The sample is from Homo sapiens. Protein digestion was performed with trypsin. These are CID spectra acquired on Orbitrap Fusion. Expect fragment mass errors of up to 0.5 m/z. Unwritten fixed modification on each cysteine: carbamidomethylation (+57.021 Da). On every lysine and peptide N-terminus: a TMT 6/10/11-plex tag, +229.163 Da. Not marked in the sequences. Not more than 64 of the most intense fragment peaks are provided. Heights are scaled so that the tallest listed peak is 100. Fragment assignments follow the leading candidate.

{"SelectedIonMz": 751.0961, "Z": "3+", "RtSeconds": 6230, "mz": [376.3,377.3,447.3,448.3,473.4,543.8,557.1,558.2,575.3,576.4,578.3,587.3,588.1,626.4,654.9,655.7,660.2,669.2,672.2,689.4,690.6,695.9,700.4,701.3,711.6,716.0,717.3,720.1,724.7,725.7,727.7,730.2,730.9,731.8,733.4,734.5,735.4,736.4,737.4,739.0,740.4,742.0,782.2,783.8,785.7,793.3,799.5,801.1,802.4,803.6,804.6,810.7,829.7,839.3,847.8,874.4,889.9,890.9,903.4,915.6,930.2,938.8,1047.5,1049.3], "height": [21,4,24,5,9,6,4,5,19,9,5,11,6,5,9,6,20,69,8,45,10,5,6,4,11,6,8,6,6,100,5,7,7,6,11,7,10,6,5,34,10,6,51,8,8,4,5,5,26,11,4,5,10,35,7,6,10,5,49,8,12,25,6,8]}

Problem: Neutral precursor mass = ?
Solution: A neutral mass of 2250.266 Da follows from (m/z − 1.00728) × 3.

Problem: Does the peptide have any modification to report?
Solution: No, none to report.

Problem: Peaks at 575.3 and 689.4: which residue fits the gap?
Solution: Peak-to-peak difference 114.1; matches asparagine (N), residue mass 114.0.

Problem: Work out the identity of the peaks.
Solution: {"y1": 376.3, "y1 iso1": 377.3, "y2": 447.3, "y2 iso1": 448.3, "y3": 575.3, "y3 iso1": 576.4, "b7^2+": 587.3, "b8^2+": 669.2, "y4": 689.4, "y4 iso1": 690.6, "b9^2+": 725.7, "b10^2+": 782.2, "y11^2+": 783.8, "b4": 799.5, "y5": 802.4, "y5 iso1": 803.6, "b11^2+": 839.3, "b12^2+": 903.4, "y6": 915.6, "b13^2+": 938.8}

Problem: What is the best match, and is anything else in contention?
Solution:
1. RNWIWTSYIINQAK | almost certain, 99%

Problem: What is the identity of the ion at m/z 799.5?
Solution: m/z 799.5 is b4: the first 4 residues (RNWI), charge 1+.

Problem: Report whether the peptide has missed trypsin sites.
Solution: Cleavage was missed after R1, for a total of 1.

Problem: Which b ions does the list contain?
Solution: b4, b7, b8, b9, b10, b11, b12 and b13.

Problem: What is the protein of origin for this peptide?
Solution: General transcription factor 3C polypeptide 1 (GTF3C1, Q12789), residues 1129 to 1142.